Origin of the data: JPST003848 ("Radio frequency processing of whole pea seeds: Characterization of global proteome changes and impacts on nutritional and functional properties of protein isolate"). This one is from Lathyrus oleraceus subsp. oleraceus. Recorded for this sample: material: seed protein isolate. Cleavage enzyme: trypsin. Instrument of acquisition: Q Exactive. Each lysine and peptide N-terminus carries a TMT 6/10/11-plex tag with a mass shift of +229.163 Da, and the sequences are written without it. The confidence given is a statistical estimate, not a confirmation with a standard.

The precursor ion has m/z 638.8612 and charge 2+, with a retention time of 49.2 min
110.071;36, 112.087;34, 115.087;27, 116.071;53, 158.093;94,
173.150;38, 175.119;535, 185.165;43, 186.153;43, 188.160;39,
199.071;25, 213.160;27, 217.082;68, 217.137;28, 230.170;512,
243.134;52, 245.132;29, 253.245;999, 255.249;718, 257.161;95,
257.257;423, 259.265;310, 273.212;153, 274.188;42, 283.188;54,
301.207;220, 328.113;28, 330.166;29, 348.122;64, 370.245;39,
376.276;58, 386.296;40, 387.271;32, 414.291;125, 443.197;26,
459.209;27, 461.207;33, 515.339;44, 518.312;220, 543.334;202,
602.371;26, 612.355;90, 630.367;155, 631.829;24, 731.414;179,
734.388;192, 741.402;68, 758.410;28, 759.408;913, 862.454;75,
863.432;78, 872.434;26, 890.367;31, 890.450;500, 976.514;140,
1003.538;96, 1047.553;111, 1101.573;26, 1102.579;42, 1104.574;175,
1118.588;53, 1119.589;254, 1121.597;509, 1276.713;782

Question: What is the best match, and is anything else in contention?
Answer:
  ALESEMLVR	0.99

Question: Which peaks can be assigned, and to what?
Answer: 759.408 is b5; 1276.713 is precursor; 175.119 is y1; 230.170 is intact tag; 890.450 is b6; 518.312 is y4; 301.207 is b1; 543.334 is b3; 734.388 is y6; 731.414 is a5; 630.367 is b4; 273.212 is a1; 976.514 is y8; 414.291 is b2; 1003.538 is b7; 257.161 is y2-NH3; 158.093 is y1-NH3; 612.355 is b4-H2O; 863.432 is y7; 862.454 is a6; 217.082 is internal ES; 741.402 is b5-H2O; 348.122 is internal SEM; 243.134 is internal LE; 515.339 is a3; 185.165 is internal LV-CO; 274.188 is y2; 386.296 is a2; 370.245 is y3-NH3; 112.087 is R-NH3 immonium; 461.207 is internal SEML; 387.271 is y3; 245.132 is internal ML; 330.166 is internal LES; 217.137 is internal ML-CO; 459.209 is internal LESE; 213.160 is internal LV; 872.434 is b6-H2O; 602.371 is a4; 199.071 is internal ES-H2O

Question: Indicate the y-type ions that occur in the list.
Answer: y1, y2, y3, y4, y6, y7 and y8.

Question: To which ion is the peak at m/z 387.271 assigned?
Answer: What appears at m/z 387.271 is y3, namely the last 3 residues (LVR), charge 1+.